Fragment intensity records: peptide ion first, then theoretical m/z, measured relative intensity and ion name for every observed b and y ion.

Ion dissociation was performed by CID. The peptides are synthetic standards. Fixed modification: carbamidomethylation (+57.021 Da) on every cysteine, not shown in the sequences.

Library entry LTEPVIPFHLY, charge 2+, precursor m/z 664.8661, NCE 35
m/z:676.345 I:100 annotation:y(5)
m/z:985.551 I:67 annotation:y(8)
m/z:653.387 I:46 annotation:b(6)
m/z:493.279 I:25 annotation:y(8)++
m/z:557.800 I:18 annotation:y(9)++
m/z:789.429 I:11 annotation:y(6)
m/z:1114.593 I:7 annotation:y(9)
m/z:540.303 I:7 annotation:b(5)
m/z:344.182 I:7 annotation:b(3)
m/z:574.329 I:6 annotation:b(10)++
m/z:432.224 I:4 annotation:y(3)
m/z:215.139 I:3 annotation:b(2)
m/z:608.324 I:2 annotation:y(10)++
m/z:888.498 I:2 annotation:y(7)
m/z:517.787 I:2 annotation:b(9)++
m/z:579.293 I:1 annotation:y(4)
m/z:897.508 I:1 annotation:b(8)
m/z:1034.567 I:1 annotation:b(9)
m/z:295.165 I:1 annotation:y(2)
m/z:441.234 I:1 annotation:b(4)
m/z:1147.651 I:1 annotation:b(10)
m/z:750.440 I:1 annotation:b(7)
m/z:395.218 I:1 annotation:y(6)++
m/z:444.753 I:1 annotation:y(7)++
m/z:1215.641 I:1 annotation:y(10)
m/z:338.676 I:1 annotation:y(5)++

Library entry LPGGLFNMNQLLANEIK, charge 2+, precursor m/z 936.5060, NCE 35
m/z:879.964 I:100 annotation:y(16)++
m/z:1287.673 I:43 annotation:y(11)
m/z:574.320 I:37 annotation:y(5)
m/z:1042.589 I:36 annotation:y(9)
m/z:687.404 I:30 annotation:y(6)
m/z:1434.741 I:30 annotation:y(12)
m/z:928.546 I:28 annotation:y(8)
m/z:1173.630 I:23 annotation:y(10)
m/z:503.282 I:21 annotation:y(4)
m/z:800.488 I:20 annotation:y(7)
m/z:1185.609 I:17 annotation:b(11)
m/z:1298.693 I:16 annotation:b(12)
m/z:1072.524 I:12 annotation:b(10)
m/z:1369.730 I:12 annotation:b(13)
m/z:831.438 I:11 annotation:y(15)++
m/z:1661.868 I:10 annotation:y(15)
m/z:325.187 I:8 annotation:b(4)
m/z:585.340 I:8 annotation:b(6)
m/z:699.382 I:8 annotation:b(7)
m/z:438.271 I:7 annotation:b(5)
m/z:830.423 I:7 annotation:b(8)
m/z:1612.815 I:7 annotation:b(15)
m/z:1547.825 I:4 annotation:y(13)
m/z:1483.773 I:4 annotation:b(14)
m/z:587.318 I:3 annotation:y(10)++
m/z:1604.846 I:3 annotation:y(14)
m/z:389.239 I:3 annotation:y(3)
m/z:1725.899 I:3 annotation:b(16)
m/z:944.466 I:2 annotation:b(9)
m/z:774.416 I:1 annotation:y(13)++
m/z:644.340 I:1 annotation:y(11)++
m/z:464.777 I:1 annotation:y(8)++
m/z:1758.921 I:1 annotation:y(16)
m/z:521.798 I:1 annotation:y(9)++

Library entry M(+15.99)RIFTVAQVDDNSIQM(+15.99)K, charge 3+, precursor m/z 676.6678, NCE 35
m/z:531.792 I:100 annotation:b(9)++
m/z:966.420 I:94 annotation:y(8)
m/z:867.928 I:61 annotation:b(15)++
m/z:482.258 I:56 annotation:b(8)++
m/z:941.445 I:55 annotation:b(16)++
m/z:422.207 I:44 annotation:y(3)
m/z:533.248 I:39 annotation:y(9)++
m/z:803.898 I:36 annotation:b(14)++
m/z:703.840 I:32 annotation:b(12)++
m/z:747.356 I:32 annotation:b(13)++
m/z:963.508 I:31 annotation:b(8)
m/z:589.305 I:31 annotation:b(10)++
m/z:418.228 I:30 annotation:b(7)++
m/z:622.323 I:29 annotation:y(5)
m/z:764.412 I:27 annotation:b(6)
m/z:564.296 I:27 annotation:b(4)
m/z:665.344 I:26 annotation:b(5)
m/z:294.148 I:25 annotation:y(2)
m/z:535.291 I:24 annotation:y(4)
m/z:1065.488 I:22 annotation:y(9)
m/z:646.819 I:21 annotation:b(11)++
m/z:835.449 I:18 annotation:b(7)
m/z:736.366 I:17 annotation:y(6)
m/z:851.393 I:16 annotation:y(7)
m/z:597.277 I:16 annotation:y(10)++
m/z:1062.576 I:10 annotation:b(9)
m/z:632.796 I:8 annotation:y(11)++
m/z:368.687 I:7 annotation:y(6)++
m/z:732.854 I:6 annotation:y(13)++
m/z:426.200 I:6 annotation:y(7)++
m/z:304.144 I:4 annotation:b(2)
m/z:1193.547 I:4 annotation:y(10)
m/z:417.228 I:4 annotation:b(3)
m/z:268.149 I:3 annotation:y(4)++
m/z:806.388 I:2 annotation:y(14)++
m/z:209.118 I:2 annotation:b(3)++
m/z:1177.603 I:2 annotation:b(10)
m/z:1264.584 I:1 annotation:y(11)
m/z:1292.630 I:1 annotation:b(11)
m/z:333.176 I:1 annotation:b(5)++
m/z:682.330 I:1 annotation:y(12)++

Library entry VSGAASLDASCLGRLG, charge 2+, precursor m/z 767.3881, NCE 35
m/z:673.330 I:100 annotation:b(14)++
m/z:948.457 I:47 annotation:y(9)
m/z:729.872 I:42 annotation:b(15)++
m/z:1148.573 I:31 annotation:y(11)
m/z:402.246 I:25 annotation:y(4)
m/z:675.361 I:24 annotation:y(6)
m/z:833.430 I:23 annotation:y(8)
m/z:1061.541 I:20 annotation:y(10)
m/z:701.346 I:16 annotation:b(8)
m/z:515.330 I:16 annotation:y(5)
m/z:1132.530 I:12 annotation:b(12)
m/z:1219.610 I:12 annotation:y(12)
m/z:586.320 I:11 annotation:b(7)
m/z:345.224 I:11 annotation:y(3)
m/z:762.393 I:10 annotation:y(7)
m/z:1189.552 I:8 annotation:b(13)
m/z:386.203 I:6 annotation:b(5)
m/z:1019.446 I:6 annotation:b(11)
m/z:717.854 I:5 annotation:y(15)++
m/z:859.416 I:5 annotation:b(10)
m/z:315.166 I:3 annotation:b(4)
m/z:1345.653 I:2 annotation:b(14)
m/z:473.235 I:2 annotation:b(6)
m/z:1347.669 I:2 annotation:y(14)
m/z:610.309 I:2 annotation:y(12)++
m/z:772.384 I:1 annotation:b(9)
m/z:1290.647 I:1 annotation:y(13)
m/z:531.274 I:1 annotation:y(10)++
m/z:417.219 I:1 annotation:y(8)++
m/z:244.129 I:1 annotation:b(3)
m/z:1434.701 I:1 annotation:y(15)
m/z:474.732 I:1 annotation:y(9)++

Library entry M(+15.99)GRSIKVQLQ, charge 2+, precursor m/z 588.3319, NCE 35
m/z:515.297 I:100 annotation:b(9)++
m/z:561.281 I:45 annotation:b(5)
m/z:916.503 I:39 annotation:b(8)
m/z:788.445 I:33 annotation:b(7)
m/z:689.376 I:27 annotation:b(6)
m/z:260.160 I:22 annotation:y(2)
m/z:458.755 I:15 annotation:b(8)++
m/z:345.192 I:12 annotation:b(6)++
m/z:388.219 I:11 annotation:y(3)
m/z:1029.587 I:10 annotation:b(9)
m/z:514.814 I:9 annotation:y(9)++
m/z:615.382 I:9 annotation:y(5)
m/z:394.726 I:7 annotation:b(7)++
m/z:487.287 I:7 annotation:y(4)
m/z:361.165 I:6 annotation:b(3)
m/z:1028.621 I:5 annotation:y(9)
m/z:448.197 I:5 annotation:b(4)
m/z:815.499 I:5 annotation:y(7)
m/z:728.466 I:3 annotation:y(6)
m/z:486.303 I:3 annotation:y(8)++
m/z:971.600 I:1 annotation:y(8)
m/z:308.195 I:1 annotation:y(5)++
m/z:408.253 I:1 annotation:y(7)++
m/z:205.064 I:1 annotation:b(2)
m/z:364.737 I:1 annotation:y(6)++

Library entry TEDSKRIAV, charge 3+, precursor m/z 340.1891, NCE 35
m/z:394.735 I:100 annotation:y(7)++
m/z:459.256 I:78 annotation:y(8)++
m/z:231.098 I:19 annotation:b(2)
m/z:346.124 I:17 annotation:b(3)
m/z:458.309 I:7 annotation:y(4)
m/z:118.086 I:4 annotation:y(1)
m/z:189.123 I:3 annotation:y(2)
m/z:281.129 I:3 annotation:b(5)++
m/z:293.705 I:2 annotation:y(5)++
m/z:337.221 I:2 annotation:y(6)++
m/z:561.251 I:2 annotation:b(5)
m/z:302.207 I:1 annotation:y(3)
m/z:359.180 I:1 annotation:b(6)++
m/z:415.722 I:1 annotation:b(7)++
m/z:433.157 I:1 annotation:b(4)
m/z:586.404 I:1 annotation:y(5)
m/z:673.436 I:1 annotation:y(6)
m/z:788.462 I:1 annotation:y(7)
m/z:717.353 I:1 annotation:b(6)